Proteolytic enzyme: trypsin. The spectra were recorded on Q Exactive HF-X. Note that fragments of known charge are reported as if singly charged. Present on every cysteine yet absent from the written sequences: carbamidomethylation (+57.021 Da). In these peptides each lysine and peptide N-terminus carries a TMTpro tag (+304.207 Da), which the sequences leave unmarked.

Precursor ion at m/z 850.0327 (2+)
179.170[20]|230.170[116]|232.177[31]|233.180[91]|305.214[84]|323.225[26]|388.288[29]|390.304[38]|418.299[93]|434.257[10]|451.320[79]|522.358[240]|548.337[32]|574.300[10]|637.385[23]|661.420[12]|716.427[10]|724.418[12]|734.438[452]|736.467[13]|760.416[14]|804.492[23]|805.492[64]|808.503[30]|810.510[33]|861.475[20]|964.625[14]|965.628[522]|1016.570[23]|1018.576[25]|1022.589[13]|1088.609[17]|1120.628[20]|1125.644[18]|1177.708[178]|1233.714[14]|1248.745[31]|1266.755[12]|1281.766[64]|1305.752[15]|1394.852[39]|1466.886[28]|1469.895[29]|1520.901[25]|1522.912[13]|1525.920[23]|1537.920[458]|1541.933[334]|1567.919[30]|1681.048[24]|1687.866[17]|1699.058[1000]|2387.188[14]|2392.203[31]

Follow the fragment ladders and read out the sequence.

Charge 2+ and m/z 850.0327 put the neutral mass of the precursor at 1698.051 Da.

y series (read from the C-terminus; start 19.018, water plus a proton):
y1 451.320: +432.302 = K(+304.21)
y2 522.358: +71.038 = A
y3 637.385: +115.027 = D
y4 734.438: +97.053 = P
y6 1281.766: +547.328 = a gap that could be D + K(+304.21)
From the final y ion to the whole peptide (MH+): 417.29 = L/I with the terminal +304.21

b ions: N-terminus first, starting mass one proton (1.007):
b1 418.299: +417.292 = L/I with the terminal +304.21
b3 965.628: +547.329 = a gap that could be D + K(+304.21)
b5 1177.708: +212.080 = a gap that could be D + P
b6 1248.745: +71.037 = A
Taking water and the last b ion from MH+ leaves 432.30 = K(+304.21)

Result: L<gap 547.329>PDAK, incomplete where a mass is shown. Each L may be isoleucine.

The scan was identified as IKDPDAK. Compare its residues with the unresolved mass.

K[+304.2071]D weighs 547.329, for the gap of 547.329.
Its calculated mass is 1698.050 Da, and the precursor gives 1698.051.

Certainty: 98%
Fragment annotation:
ion	m/z
intact tag	305.214
a1	390.304
b1	418.299
y1	451.320
y2	522.358
y3	637.385
y4-H2O	716.427
y4	734.438
internal KDPD	760.416
b3	965.628
b5	1177.708
b6	1248.745
y6	1281.766
p	1699.058